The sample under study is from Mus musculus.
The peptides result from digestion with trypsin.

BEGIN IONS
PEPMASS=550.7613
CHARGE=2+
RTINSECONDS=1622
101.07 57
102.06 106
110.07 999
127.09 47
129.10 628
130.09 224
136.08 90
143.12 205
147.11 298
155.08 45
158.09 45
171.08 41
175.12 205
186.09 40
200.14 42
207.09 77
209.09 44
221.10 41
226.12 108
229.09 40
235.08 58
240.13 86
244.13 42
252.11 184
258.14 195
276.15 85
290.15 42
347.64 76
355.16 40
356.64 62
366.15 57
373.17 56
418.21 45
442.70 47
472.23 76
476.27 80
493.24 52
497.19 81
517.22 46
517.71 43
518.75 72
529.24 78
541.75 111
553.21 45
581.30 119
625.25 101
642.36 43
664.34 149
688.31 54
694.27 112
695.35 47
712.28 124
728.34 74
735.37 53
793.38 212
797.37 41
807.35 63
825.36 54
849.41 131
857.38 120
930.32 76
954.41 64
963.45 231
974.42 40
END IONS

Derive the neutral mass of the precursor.
1099.508 Da, from (m/z − 1.00728) × 2.

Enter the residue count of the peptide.
Residue count: 9.

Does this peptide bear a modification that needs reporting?
No, nothing to report.

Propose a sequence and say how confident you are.
HNNMQSLEK (prob. 0.99)

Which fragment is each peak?
H immonium 110.07, y(1)-H2O 129.10, y(1) 147.11, y(8) 963.45, y(1)-NH3 130.09, y(2)-H2O 258.14, b(2) 252.11, y(7) 849.41, b(6) 712.28, b(6)-H2O 694.27, precursor-H2O++ 541.75, E immonium 102.06, b(5) 625.25, y(2) 276.15, b(4) 497.19, y(4) 476.27, b(6)-H2O++ 347.64, b(8) 954.41, b(7)-H2O 807.35, b(6)++ 356.64, b(2)-NH3 235.08, Q immonium 101.07, b(3) 366.15, b(7) 825.36, y(6) 735.37, a(7) 797.37, internal NN 229.09

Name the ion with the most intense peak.
The signal at m/z 110.07 is annotated H immonium: the immonium ion of histidine.